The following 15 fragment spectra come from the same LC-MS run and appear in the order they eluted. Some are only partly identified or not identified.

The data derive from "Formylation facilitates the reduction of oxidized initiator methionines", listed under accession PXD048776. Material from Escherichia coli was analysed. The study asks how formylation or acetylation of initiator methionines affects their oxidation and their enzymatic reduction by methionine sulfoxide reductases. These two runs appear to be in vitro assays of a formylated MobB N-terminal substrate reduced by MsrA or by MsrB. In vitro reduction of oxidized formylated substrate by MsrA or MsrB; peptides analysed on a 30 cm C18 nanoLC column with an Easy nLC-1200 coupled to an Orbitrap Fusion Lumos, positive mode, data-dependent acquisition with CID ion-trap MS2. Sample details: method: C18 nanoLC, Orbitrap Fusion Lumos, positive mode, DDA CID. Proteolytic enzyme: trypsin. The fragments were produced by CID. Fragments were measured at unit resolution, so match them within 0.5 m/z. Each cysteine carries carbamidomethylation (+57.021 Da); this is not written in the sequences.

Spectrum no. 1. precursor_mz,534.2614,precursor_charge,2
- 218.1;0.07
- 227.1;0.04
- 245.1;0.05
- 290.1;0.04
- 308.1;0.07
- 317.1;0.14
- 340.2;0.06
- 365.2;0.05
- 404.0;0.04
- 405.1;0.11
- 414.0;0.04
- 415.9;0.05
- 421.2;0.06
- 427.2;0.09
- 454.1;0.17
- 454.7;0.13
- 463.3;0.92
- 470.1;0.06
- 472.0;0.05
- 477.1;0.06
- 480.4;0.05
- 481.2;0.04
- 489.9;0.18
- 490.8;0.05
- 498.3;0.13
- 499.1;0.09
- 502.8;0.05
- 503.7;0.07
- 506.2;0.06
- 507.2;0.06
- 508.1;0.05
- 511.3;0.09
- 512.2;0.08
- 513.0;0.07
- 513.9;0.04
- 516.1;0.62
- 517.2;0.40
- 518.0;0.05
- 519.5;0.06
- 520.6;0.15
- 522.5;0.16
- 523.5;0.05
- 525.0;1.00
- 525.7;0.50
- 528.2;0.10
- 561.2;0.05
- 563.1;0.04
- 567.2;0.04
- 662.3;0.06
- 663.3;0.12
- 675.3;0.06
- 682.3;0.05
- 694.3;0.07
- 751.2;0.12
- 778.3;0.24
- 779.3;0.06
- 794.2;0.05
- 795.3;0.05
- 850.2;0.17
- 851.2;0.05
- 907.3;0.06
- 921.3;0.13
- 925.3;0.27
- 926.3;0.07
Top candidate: AAFDQW[Dioxidation]VAK
Chance of being right: 90%
Intensity explained: 53%
Order not shown by the fragments: Q5-W6
Explained peaks:
precursor-H2O^2+ 525.0
y7^2+ 463.3
b5-NH3 516.1
y7 925.3
y6 778.3
y7-H2O^2+ 454.1
b7 850.2
y3 317.1
b8 921.3
b6 751.2
y5 663.3
b4 405.1
y7 13C 926.3
y2 218.1
y6 13C 779.3
y7-H2O 907.3
b7 13C 851.2
b3 290.1

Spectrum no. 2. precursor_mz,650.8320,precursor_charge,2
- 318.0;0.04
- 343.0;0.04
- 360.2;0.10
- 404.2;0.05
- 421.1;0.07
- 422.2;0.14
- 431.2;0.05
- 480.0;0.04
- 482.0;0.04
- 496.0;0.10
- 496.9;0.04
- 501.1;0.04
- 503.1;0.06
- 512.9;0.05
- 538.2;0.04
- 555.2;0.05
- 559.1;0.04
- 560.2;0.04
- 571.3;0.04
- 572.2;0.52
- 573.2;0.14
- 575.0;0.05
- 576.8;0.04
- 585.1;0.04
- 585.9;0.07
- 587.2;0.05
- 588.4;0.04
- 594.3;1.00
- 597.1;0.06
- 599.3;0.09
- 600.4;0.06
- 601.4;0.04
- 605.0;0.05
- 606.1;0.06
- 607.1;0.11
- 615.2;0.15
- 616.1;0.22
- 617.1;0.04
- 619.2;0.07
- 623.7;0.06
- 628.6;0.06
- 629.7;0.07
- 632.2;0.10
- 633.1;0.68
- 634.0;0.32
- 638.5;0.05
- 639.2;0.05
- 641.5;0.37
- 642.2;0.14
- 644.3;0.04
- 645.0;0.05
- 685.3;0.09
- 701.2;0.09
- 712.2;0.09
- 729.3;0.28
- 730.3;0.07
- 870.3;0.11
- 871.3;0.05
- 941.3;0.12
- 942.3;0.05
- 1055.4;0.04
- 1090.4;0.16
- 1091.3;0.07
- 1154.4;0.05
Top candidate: LPGM[Dioxidation]GQIPDNVK
Chance of being right: 85%
Intensity explained: 51%
Order not shown by the fragments: G3-M4, G5-Q6, P8-D9, V11-K12
Explained peaks:
y11^2+ 594.3
y5 572.2
precursor-H2O^2+ 641.5
b7 729.3
b6 616.1
y10 1090.4
y5 13C 573.2
b9 941.3
y8 870.3
y3 360.2
b7-NH3 712.2
a7 701.2
y6 685.3
y10 13C 1091.3
b7 13C 730.3
b9 13C 942.3
y5-NH3 555.2
y8 13C 871.3
b4 431.2
b10 1055.4
b6 13C 617.1

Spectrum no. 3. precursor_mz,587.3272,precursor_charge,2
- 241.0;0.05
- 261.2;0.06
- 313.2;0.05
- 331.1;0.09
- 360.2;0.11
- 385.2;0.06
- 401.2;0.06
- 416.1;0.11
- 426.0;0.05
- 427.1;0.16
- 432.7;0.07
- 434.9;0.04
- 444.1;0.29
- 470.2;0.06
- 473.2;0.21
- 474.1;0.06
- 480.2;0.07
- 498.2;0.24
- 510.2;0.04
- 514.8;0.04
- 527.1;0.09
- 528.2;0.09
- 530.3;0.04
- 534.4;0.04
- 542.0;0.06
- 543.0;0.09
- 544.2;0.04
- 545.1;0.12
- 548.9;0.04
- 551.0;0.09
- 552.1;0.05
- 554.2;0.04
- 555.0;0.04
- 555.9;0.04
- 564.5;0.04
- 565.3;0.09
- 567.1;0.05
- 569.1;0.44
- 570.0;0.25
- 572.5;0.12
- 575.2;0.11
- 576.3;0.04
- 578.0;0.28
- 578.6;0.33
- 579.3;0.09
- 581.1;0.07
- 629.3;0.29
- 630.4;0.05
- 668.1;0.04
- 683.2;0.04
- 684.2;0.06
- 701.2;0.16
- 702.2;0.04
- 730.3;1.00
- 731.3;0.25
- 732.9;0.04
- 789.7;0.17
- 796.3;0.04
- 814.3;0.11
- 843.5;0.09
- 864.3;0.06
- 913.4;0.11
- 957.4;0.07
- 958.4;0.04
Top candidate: NTN[Deamidated]ITGVIVNK
Chance of being right: 55%
Alternatives: N[Deamidated]TNITGVIVNK (confidence 40%)
Positional isomers that this scan does not fully resolve.
Explained peaks, taking the likeliest candidate:
y7 730.3
precursor-H2O^2+ 578.6
y6 629.3
b4 444.1
y7 13C 731.3
y4 473.2
b7 701.2
b4-NH3 427.1
b5 545.1
a4 416.1
b9 913.4
y3 360.2
b8 814.3
b5-NH3 528.2
b5-H2O 527.1
y8 843.5
b3 331.1
y4 13C 474.1
b7-NH3 684.2
y2 261.2
b4-H2O 426.0
y6 13C 630.4
b3-H2O 313.2
b7-H2O 683.2
y10^2+ 530.3
b8-H2O 796.3
b7 13C 702.2

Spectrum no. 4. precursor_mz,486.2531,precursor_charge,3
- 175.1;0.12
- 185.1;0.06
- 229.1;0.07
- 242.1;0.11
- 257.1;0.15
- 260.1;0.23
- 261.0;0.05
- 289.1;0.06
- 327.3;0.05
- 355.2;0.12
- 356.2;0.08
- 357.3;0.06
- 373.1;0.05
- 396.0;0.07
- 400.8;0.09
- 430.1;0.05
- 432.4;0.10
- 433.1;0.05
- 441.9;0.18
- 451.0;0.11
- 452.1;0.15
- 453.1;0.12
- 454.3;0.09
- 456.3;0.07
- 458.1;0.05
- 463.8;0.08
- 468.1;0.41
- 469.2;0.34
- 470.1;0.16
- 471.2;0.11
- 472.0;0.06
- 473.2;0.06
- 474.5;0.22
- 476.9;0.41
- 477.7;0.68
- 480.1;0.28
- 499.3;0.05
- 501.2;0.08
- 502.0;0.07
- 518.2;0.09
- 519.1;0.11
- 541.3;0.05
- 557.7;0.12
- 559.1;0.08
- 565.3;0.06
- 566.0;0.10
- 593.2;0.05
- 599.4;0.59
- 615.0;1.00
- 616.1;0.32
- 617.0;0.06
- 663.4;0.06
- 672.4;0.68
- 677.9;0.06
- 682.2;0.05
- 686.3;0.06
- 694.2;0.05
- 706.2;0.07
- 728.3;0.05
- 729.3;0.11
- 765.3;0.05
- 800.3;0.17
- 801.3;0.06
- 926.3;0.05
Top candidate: LDNLHVAM[Dioxidation]VGDLK
Chance of being right: 90%
Intensity explained: 34%
Order not shown by the fragments: G10-D11, L12-K13
Explained peaks:
y11^2+ 615.0
y12^2+ 672.4
b11^2+ 599.4
y2 260.1
y10^2+ 557.7
y2-H2O 242.1
y4 432.4
b8^2+ 463.8
b2 229.1
b4 456.3
b5 593.2
y7 765.3
y6 694.2

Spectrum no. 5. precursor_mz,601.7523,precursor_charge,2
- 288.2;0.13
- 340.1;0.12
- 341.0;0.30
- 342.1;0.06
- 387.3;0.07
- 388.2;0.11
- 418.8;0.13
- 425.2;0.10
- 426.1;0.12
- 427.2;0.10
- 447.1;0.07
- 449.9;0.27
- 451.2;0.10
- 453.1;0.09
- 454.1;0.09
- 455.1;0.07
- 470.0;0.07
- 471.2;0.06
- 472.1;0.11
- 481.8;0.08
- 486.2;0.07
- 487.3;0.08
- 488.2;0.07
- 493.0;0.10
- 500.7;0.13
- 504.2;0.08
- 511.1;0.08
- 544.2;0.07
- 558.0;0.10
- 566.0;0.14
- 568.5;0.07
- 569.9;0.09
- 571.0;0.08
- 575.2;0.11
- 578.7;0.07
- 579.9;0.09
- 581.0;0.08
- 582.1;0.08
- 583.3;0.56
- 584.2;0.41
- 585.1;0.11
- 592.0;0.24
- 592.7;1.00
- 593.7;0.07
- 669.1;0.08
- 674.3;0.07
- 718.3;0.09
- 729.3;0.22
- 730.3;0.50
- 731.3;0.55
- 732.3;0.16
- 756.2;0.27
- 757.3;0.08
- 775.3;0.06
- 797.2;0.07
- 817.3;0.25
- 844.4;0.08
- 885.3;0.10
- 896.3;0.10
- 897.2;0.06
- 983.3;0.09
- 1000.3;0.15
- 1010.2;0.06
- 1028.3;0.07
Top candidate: DSDESW[Dioxidation]YLR
Chance of being right: 90%
Intensity explained: 26%
Order not shown by the fragments: none
Explained peaks:
precursor-H2O^2+ 592.7
y5 756.2
y7 1000.3
y2 288.2
y7^2+ 500.7
y3 451.2
y6 885.3
y7-NH3 983.3
y4 669.1
y5 13C 757.3
b4 447.1
b8 1028.3
y8^2+ 544.2
b8-H2O 1010.2

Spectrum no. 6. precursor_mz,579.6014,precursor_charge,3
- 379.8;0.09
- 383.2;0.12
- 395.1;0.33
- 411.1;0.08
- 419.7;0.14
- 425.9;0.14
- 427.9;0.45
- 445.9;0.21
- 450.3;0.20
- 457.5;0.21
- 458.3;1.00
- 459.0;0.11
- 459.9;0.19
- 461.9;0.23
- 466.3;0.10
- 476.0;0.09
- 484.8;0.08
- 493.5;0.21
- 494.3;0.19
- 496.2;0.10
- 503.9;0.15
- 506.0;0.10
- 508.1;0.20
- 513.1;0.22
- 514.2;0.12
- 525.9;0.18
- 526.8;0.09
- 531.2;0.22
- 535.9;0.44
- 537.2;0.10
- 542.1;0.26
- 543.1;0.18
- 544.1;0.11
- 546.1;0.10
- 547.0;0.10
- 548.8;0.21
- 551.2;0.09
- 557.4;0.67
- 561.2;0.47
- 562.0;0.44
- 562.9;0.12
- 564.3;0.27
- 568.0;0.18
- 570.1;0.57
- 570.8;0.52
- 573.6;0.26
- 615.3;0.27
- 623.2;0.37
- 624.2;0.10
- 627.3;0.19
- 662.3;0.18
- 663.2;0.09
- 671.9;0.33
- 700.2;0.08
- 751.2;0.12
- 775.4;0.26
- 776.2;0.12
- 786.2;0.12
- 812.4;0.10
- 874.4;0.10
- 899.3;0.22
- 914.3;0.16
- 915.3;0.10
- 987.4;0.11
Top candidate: DAADHIYLSQDLGM[Dioxidation]R
Chance of being right: 85%
Intensity explained: 22%
Order not shown by the fragments: D1-Y7, Q10-D11, M14-R15
Explained peaks:
y9^2+ or b10^2+ 557.4
y5 or b6 623.2
b12^2+ 671.9
y3 395.1
b11^2+ 615.3
b8 899.3
y4 508.1
b8^2+ 450.3
y7^2+ 419.7
b7 786.2
y6 751.2
b13^2+ 700.2

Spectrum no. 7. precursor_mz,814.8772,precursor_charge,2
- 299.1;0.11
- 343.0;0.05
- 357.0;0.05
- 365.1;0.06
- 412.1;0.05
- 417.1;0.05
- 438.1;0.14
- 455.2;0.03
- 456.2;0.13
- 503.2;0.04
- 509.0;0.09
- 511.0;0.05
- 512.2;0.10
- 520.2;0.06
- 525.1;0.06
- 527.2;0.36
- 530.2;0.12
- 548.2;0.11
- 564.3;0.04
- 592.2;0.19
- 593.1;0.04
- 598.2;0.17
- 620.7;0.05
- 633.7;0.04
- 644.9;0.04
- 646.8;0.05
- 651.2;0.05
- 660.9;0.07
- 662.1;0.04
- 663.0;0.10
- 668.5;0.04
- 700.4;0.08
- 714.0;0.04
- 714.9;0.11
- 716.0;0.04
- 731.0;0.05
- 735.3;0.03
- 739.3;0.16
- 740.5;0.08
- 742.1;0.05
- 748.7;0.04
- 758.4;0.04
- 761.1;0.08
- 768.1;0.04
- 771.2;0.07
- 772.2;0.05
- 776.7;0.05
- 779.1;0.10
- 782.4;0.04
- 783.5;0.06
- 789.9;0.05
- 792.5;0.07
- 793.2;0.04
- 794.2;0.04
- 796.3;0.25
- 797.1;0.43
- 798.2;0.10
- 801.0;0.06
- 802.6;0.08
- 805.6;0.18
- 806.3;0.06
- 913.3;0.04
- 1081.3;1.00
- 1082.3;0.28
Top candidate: LSFSLPADM[Dioxidation]TDQSGK
Chance of being right: 85%
Intensity explained: 33%
Order not shown by the fragments: L1-S2, F3-S4, P6-A7, D8-K15
Explained peaks:
y10 1081.3
y10 13C 1082.3
precursor-H2O^2+ 805.6
y11^2+ 598.2
b5-H2O 530.2
y13^2+ 714.9
b5 548.2
a5 520.2
b4-H2O 417.1
y8 913.3

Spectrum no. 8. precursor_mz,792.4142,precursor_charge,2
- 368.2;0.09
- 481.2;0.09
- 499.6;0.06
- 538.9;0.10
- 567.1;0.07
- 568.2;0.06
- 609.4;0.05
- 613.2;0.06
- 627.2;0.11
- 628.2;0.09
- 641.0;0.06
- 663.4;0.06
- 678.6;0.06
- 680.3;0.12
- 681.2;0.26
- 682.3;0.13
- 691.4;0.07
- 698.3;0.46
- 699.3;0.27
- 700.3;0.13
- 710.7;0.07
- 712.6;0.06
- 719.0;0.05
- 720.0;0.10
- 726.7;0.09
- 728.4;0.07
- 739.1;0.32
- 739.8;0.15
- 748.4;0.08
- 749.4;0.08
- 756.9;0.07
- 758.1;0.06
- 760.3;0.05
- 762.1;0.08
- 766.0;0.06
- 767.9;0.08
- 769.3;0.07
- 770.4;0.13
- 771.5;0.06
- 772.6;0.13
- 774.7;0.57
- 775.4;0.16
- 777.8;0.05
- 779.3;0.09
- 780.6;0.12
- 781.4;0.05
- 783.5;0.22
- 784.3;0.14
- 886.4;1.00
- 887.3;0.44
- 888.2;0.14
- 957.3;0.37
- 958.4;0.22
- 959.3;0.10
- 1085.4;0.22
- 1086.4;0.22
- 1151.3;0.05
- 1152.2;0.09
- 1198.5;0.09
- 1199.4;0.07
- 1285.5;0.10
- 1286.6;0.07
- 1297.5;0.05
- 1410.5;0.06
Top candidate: NALSLQAP[Oxidation]CPDIIR
Chance of being right: 50%
Alternatives: NALSLQAPCP[Oxidation]DIIR (confidence 25%)
Positional isomers that this scan does not fully resolve.
Explained peaks, taking the likeliest candidate:
y7 886.4
b7 698.3
y7 13C 887.3
y8 957.3
b7-NH3 681.2
y8 13C 958.4
precursor-H2O^2+ 783.5
y9 1085.4
b7-NH3 13C 682.3
b7-H2O 680.3
b6 627.2
y11 1285.5
b5-H2O 481.2
y10 1198.5
b4-H2O 368.2
y11 13C 1286.6
y10 13C 1199.4
y5 613.2

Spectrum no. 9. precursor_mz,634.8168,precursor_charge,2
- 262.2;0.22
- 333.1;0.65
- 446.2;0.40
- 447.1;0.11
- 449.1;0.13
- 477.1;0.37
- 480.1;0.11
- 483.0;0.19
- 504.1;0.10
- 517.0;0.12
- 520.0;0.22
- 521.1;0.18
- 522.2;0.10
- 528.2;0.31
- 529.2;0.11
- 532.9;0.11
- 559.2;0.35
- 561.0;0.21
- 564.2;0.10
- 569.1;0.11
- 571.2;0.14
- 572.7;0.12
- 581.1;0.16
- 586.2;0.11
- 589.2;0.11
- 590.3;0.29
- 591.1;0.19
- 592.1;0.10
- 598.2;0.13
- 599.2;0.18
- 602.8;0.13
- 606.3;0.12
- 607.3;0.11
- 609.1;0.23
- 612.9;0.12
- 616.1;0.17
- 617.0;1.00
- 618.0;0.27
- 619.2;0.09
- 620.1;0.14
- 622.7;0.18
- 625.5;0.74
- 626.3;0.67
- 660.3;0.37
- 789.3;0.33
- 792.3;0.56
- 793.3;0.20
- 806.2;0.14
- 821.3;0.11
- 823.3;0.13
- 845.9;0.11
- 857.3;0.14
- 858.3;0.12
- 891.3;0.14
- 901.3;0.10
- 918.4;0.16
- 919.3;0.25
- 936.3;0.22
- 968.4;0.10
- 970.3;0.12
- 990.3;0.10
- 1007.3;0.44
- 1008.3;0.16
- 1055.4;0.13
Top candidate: FNW[Dioxidation]ETLIASR
Chance of being right: 90%
Intensity explained: 38%
Order not shown by the fragments: F1-N2, A8-R10
Explained peaks:
precursor-H2O^2+ 625.5
y3 333.1
y8 or b8 1007.3
y4 446.2
y6 660.3
y5 559.2
y7 789.3
b7-NH3 919.3
b4 609.1
y2 or b2 262.2
b7 936.3
a4 581.1
b7-H2O 918.4
b6-NH3 806.2
b6 823.3
y4 13C 447.1
b3 480.1
b8-NH3 990.3
y8^2+ 504.1

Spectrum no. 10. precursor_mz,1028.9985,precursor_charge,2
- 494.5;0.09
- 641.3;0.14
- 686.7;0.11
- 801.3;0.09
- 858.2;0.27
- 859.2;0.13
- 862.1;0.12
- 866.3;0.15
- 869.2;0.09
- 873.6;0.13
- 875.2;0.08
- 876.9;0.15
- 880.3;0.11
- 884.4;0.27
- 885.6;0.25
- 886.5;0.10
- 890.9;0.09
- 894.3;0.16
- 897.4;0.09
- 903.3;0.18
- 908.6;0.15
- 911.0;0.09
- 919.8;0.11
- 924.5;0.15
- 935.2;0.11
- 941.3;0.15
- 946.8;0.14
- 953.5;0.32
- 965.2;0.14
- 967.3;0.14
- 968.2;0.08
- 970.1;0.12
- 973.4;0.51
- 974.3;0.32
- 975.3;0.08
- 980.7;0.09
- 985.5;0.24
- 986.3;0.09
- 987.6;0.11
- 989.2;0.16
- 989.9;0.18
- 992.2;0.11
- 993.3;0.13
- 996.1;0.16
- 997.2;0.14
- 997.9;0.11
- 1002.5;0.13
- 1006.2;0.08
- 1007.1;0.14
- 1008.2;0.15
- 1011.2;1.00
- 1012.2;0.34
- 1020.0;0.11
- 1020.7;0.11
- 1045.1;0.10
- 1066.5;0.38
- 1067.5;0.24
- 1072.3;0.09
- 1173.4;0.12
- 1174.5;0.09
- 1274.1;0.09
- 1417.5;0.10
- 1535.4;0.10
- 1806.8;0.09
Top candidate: [Delta:H(2)C(2)]-LIQLM[Oxidation]NETVDGDYQTFK
Chance of being right: 90%
Intensity explained: 31%
Order not shown by the fragments: L1-L4, N6-E7, D12-K17
Explained peaks:
y8 973.4
b9-H2O 1066.5
y8 13C 974.3
b7 884.4
y7 858.2
b8 985.5
b7-H2O 866.3
b8-H2O 967.3
b5 641.3
y7 13C 859.2
y10 1173.4
precursor-H2O^2+ 1020.0
y10 13C 1174.5
b4 494.5
y9 1072.3
y6 801.3
b8-H2O 13C 968.2

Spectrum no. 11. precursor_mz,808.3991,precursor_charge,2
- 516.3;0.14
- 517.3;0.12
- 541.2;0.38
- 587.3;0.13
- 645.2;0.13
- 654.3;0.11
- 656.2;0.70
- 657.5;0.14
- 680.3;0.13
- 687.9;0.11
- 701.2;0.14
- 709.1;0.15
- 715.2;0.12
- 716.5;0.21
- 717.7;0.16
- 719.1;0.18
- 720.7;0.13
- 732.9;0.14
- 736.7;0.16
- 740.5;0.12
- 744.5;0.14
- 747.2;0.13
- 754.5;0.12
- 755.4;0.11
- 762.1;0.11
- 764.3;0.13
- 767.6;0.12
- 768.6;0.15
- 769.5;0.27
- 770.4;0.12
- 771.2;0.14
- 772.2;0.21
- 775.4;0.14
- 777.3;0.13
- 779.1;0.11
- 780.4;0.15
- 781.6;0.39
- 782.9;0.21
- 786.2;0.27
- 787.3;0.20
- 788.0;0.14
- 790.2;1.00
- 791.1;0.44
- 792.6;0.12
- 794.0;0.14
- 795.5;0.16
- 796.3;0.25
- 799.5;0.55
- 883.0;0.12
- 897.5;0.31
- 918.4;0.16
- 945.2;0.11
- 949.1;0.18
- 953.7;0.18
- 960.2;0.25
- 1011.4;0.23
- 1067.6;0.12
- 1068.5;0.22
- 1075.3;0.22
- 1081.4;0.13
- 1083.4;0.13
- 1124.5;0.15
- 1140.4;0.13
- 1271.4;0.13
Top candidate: ASDW[Oxidation]GWQIDPVGLR
Chance of being right: 60%
Alternatives: ASDWGW[Oxidation]QIDPVGLR (confidence 5%)
Positional isomers that this scan does not fully resolve.
Explained peaks, taking the likeliest candidate:
y6 656.2
precursor-H2O^2+ 799.5
y5 541.2
y8 897.5
y7 769.5
b8 960.2
b9 1075.3
b6 719.1
b6-H2O 701.2
b11 1271.4
y10 1140.4
y9 1083.4
y7 13C 770.4

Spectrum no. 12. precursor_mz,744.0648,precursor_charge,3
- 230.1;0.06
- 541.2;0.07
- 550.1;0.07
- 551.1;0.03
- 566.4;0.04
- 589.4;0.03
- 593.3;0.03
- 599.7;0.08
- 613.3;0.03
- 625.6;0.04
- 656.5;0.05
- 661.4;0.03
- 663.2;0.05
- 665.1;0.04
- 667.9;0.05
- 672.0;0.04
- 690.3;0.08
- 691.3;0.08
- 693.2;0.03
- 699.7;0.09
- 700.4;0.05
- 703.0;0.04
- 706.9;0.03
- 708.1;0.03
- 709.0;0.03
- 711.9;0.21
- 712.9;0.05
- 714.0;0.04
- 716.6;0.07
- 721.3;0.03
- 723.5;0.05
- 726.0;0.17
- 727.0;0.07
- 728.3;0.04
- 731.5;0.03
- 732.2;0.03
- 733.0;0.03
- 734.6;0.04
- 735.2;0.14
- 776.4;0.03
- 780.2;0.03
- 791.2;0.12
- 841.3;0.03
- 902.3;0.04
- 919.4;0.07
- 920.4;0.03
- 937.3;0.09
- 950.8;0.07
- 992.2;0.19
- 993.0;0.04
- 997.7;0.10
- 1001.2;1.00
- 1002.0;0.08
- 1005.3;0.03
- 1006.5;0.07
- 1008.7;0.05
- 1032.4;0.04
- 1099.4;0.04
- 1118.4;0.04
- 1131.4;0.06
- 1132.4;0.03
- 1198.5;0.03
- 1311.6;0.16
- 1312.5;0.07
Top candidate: M[Oxidation]APALLTGNTIVIKPSEFTPN
Chance of being right: 90%
Intensity explained: 51%
Termini: one end was not made by the enzyme
Order not shown by the fragments: M1-A2, P3-L6, T7-I11, P15-T19, P20-N21
Explained peaks:
b19^2+ 1001.2
b14-NH3^2+ or b14-H2O^2+ 711.9
b19-H2O^2+ 992.2
b13 1311.6
y7 791.2
b12^2+ 599.7
b13 13C 1312.5
y8 919.4
y19^2+ 1006.5
y2 230.1
y10 1131.4
b13^2+ 656.5
y10^2+ 566.4
b11 1099.4
y8-NH3 902.3
y9 1032.4
b12 1198.5
y8 13C 920.4
y10 13C 1132.4
b6 613.3

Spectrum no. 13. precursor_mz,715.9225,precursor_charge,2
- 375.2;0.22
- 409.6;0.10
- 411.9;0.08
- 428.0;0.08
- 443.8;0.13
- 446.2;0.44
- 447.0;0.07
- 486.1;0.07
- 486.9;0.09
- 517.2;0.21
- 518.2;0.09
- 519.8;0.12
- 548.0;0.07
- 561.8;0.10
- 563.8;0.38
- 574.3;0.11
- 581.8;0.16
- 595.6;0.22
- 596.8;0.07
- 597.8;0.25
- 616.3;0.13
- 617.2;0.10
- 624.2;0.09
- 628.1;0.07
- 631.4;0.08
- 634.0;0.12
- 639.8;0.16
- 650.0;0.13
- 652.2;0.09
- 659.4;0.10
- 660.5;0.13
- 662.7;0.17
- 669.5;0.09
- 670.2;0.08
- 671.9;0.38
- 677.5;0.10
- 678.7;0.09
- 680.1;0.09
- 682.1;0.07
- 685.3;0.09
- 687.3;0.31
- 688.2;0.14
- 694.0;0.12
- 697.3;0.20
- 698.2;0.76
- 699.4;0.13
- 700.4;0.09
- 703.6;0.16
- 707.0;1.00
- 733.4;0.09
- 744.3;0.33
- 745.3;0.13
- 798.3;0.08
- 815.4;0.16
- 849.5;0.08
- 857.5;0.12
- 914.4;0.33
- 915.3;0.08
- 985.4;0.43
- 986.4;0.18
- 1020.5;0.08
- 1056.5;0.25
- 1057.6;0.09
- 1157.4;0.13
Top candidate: [Delta:H(2)C(2)]-AVTLYLGAVAATVR
Chance of being right: 90%
Intensity explained: 44%
Order not shown by the fragments: A1-L4, G7-A8, T12-R14
Explained peaks:
precursor-H2O^2+ 707.0
y4 446.2
b10 985.4
y8 744.3
b9 914.4
y7 or b6 687.3
b11 1056.5
y3 375.2
y5 517.2
b10 13C 986.4
b8 815.4
y6 616.3
y8 13C 745.3
y9 857.5
b5 574.3
y5 13C 518.2
b11 13C 1057.6
b9 13C 915.3
y10 1020.5
y4 13C 447.0

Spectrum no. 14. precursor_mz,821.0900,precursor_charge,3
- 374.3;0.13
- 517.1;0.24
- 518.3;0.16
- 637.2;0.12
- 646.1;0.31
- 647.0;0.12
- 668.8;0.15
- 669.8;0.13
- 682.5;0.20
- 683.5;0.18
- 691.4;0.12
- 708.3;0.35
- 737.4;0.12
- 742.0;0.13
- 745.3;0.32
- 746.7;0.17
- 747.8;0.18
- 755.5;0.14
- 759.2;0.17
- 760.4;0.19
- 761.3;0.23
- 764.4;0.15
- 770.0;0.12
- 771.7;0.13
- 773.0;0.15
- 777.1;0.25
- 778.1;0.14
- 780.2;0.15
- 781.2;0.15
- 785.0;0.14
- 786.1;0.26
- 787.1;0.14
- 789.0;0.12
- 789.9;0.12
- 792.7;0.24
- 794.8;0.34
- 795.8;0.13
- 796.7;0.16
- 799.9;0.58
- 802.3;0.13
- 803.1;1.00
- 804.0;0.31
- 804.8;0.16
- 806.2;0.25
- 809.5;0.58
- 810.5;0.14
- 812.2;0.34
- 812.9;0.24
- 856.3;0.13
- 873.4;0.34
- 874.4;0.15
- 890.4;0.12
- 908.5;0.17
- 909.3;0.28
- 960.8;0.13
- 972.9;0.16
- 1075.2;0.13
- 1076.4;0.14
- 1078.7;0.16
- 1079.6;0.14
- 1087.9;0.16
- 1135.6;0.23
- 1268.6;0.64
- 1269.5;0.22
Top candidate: LAQFTSLQADLEN[Deamidated]GVNLEQTIR
Chance of being right: 75%
Alternatives: LAQFTSLQ[Deamidated]ADLENGVNLEQTIR (confidence 10%)
Positional isomers that this scan does not fully resolve.
Explained peaks, taking the likeliest candidate:
y7 873.4
b15^2+ 794.8
b14^2+ 745.3
y5 646.1
y4 517.1
b7 761.3
b17^2+ 908.5
y6 759.2
b18^2+ 972.9
b20-H2O^2+ 1078.7
y7 13C 874.4
y19^2+ or b10 1075.2
y7-NH3 856.3
y5 13C 647.0
y11^2+ 637.2

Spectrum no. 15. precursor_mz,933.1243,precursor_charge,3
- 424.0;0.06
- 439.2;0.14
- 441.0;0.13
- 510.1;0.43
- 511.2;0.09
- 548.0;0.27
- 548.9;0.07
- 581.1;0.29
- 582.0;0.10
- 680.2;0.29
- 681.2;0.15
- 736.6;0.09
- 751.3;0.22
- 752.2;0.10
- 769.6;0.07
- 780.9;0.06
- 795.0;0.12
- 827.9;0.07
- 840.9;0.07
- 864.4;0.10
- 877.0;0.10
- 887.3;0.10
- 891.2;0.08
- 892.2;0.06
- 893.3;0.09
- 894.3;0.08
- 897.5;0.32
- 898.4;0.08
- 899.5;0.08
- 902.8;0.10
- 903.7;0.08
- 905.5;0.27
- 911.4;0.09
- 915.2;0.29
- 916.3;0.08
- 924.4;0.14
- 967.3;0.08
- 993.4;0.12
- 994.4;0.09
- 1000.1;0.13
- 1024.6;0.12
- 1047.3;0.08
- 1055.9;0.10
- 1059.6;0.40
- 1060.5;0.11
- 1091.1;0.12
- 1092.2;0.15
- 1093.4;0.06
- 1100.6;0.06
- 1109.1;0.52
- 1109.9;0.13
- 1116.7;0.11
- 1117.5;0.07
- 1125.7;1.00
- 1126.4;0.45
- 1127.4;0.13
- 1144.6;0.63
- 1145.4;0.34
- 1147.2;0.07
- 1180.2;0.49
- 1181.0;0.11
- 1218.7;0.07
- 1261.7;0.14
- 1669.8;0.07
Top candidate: none found